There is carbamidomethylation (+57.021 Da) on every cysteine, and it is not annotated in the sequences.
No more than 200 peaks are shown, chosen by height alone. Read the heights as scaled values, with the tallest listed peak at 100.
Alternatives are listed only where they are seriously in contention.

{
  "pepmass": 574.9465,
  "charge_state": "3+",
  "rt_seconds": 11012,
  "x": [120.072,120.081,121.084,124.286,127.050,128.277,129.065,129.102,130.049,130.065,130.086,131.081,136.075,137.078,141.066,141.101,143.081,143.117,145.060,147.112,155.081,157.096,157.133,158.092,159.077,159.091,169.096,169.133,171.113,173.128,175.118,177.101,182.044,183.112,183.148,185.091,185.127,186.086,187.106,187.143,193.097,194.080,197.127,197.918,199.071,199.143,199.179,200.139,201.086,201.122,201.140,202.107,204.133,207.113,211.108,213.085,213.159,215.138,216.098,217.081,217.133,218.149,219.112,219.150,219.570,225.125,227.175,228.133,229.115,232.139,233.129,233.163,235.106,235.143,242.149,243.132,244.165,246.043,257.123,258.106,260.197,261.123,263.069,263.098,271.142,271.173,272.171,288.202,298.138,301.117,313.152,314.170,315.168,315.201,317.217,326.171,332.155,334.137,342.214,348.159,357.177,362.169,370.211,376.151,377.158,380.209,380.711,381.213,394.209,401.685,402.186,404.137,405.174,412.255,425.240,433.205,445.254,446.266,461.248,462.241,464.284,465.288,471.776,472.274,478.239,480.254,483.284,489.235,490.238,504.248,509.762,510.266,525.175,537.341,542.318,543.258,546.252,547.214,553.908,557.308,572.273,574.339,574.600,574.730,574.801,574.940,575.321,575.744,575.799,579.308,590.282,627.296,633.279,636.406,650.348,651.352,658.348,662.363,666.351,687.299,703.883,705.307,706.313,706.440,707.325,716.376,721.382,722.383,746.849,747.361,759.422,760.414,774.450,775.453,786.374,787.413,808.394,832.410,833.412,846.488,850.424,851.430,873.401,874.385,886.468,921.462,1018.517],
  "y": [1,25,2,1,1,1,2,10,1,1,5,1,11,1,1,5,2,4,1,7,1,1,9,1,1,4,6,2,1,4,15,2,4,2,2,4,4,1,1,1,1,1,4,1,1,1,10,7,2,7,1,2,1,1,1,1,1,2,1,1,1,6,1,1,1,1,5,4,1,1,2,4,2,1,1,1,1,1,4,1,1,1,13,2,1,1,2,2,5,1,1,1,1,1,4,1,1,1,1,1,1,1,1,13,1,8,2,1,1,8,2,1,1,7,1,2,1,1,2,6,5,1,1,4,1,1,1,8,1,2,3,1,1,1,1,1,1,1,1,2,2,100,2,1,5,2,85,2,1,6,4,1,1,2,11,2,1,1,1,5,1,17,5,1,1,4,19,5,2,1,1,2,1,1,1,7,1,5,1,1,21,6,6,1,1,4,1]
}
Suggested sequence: DM[Oxidation]LLTDPAEAADFVAK - 99%
Calculated monoisotopic mass: 1721.8182 Da | Precursor mass error: -0.3 ppm | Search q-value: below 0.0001 | Observed mass: 1721.818 Da
Fragment assignments:
- y1, 147.11
- y2, 218.15
- y3, 317.22
- y4, 464.28
- y5, 579.31
- y6, 650.35
- y7, 721.38
- y8, 850.42
- y9, 921.46
- y10, 1018.52
- y10 2+, 509.76
- b2, 263.07
- b3, 376.15
- b4, 489.24
- b5, 590.28
- b6, 705.31
- b8, 873.40
- y1-H2O, 129.10
- y1-NH3, 130.09
- y2-H2O, 200.14
- y2-NH3, 201.12
- y8-H2O, 832.41
- b2-CH4SO, 199.07
- b4-CH4SO, 425.24
- b5-H2O, 572.27
- b6-H2O, 687.30
- a3, 348.16
- parent 3+, 574.94
- internal-PA-CO, 141.10
- internal-AA, 143.08
- internal-VA-CO, 143.12
- internal-PA, 169.10
- internal-VA, 171.11
- internal-DP-CO, 185.09
- internal-LT-CO, 187.14
- internal-LT-H2O, 197.13
- internal-LL-CO, 199.18
- internal-AE, 201.09
- internal-DP, 213.09
- internal-LT, 215.14
- internal-TD, 217.08
- internal-LL, 227.18
- internal-M[Oxidation]L-CO, 233.13
- internal-AAD, 258.11
- internal-M[Oxidation]L, 261.12
- internal-PAE, 298.14
- internal-ADF, 334.14
- internal-DFV, 362.17
- internal-AADF, 405.17
- internal-ADFV, 433.21
- Imm-F, 120.08
- Imm-F M+1, 121.08
- y2-H2O M+1, 201.14
- b3 M+1, 377.16
- y4 M+1, 465.29
- b4 M+1, 490.24
- y10 2+ M+1, 510.27
- y6 M+1, 651.35
- b6 M+1, 706.31
- y7 M+1, 722.38
- y8-H2O M+1, 833.41
- y8 M+1, 851.43

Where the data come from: Experimental condition: organism: Synechococcus; treatment: cyanophage infection. Proteins were proteolysed with trypsin. Peptides were fragmented with HCD and the spectra were recorded on Q Exactive.